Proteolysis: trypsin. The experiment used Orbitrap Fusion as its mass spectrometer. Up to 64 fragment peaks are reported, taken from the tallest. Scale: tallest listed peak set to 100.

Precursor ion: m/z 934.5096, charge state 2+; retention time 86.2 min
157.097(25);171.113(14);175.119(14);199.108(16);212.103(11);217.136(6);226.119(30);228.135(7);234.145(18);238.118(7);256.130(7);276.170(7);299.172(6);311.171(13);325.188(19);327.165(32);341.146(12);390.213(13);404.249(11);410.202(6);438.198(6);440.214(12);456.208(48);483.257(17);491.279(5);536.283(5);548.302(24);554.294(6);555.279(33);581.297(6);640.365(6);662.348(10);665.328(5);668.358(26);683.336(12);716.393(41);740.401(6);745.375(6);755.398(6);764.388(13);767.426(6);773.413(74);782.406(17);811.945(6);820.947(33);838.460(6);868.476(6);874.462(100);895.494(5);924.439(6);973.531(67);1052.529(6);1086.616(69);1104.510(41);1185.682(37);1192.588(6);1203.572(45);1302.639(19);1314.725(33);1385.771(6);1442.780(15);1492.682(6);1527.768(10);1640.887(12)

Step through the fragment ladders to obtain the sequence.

For precursor m/z 934.5096 and charge 2+: neutral mass 1867.005 Da.

From a start of water plus a proton (19.018), the y ions read from the C-terminal end:
y2 234.145: +215.127 = maybe K + S; order not shown
y4 404.249: +170.104 = maybe A + V, or G + L/I; order not shown
y5 491.279: +87.030 = S
y6 548.302: +57.023 = G
y8 716.393: +168.091 = maybe A + P; order not shown
y9 773.413: +57.020 = G
y10 874.462: +101.049 = T
y11 973.531: +99.069 = V
y12 1086.616: +113.085 = L/I
y13 1185.682: +99.066 = V
y14 1314.725: +129.043 = E
y15 1385.771: +71.046 = A
y16 1442.780: +57.009 = G
y18 1640.887: +198.107 = maybe P + T; order not shown
The last y ion falls 227.12 short of MH+, which corresponds to maybe A + R, or L/I + N, or Q + V; order not shown

Reading the b ions from the N-terminus, with a proton (1.007) as the start:
b ion 157.097: +156.090 = maybe R, or G + V; order not shown
b ion 228.135: +71.038 = A
b ion 325.188: +97.053 = P
b ion 483.257: +158.069 = maybe A + S, or G + T; order not shown
b ion 554.294: +71.037 = A
b ion 683.336: +129.042 = E
b ion 782.406: +99.070 = V
b ion 895.494: +113.088 = L/I

Across the two ladders, b 325.188 to the complement of y 1442.780: 101.05 = T

Putting the steps together: <156.090>APTGAEVLVTG<168.091>GS<170.104><215.127>. This is not a full sequence. Leu and Ile weigh the same, so both are written L.

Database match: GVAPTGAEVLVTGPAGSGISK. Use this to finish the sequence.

156.090: GV, 156.090 by calculation
168.091: PA, 168.090 by calculation
170.104: GI, 170.106 by calculation
215.127: SK, 215.127 by calculation
Its calculated mass is 1867.005 Da, and the precursor gives 1867.005.

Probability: 99%
Annotated peaks: 874.46 = y10 | 773.41 = y9 | 1086.62 = y12 | 973.53 = y11 | 456.21 = int(PTGAE) | 716.39 = y8 | 1185.68 = y13 | 1314.73 = y14 | 820.95 = y18++ | 555.28 = int(PTGAEV) | 327.17 = int(APTG) | 226.12 = int(GPA) | 157.10 = b2 | 548.30 = y6 | 325.19 = b4 | 234.15 = y2 | 483.26 = b6 | 782.41 = b9 | 199.11 = int(PT) | 1442.78 = y16 | 171.11 = int(VA) | 764.39 = b9-H2O | 683.34 = b8 | 1640.89 = y18 | 404.25 = y4 | 256.13 = int(PTG) | 238.12 = int(PTG-H2O) | 228.14 = b3 | 811.95 = y18-H2O++ | 1385.77 = y15 | 554.29 = b7 | 755.40 = y9-H2O | 491.28 = y5 | 665.33 = b8-H2O | 536.28 = b7-H2O | 895.49 = b10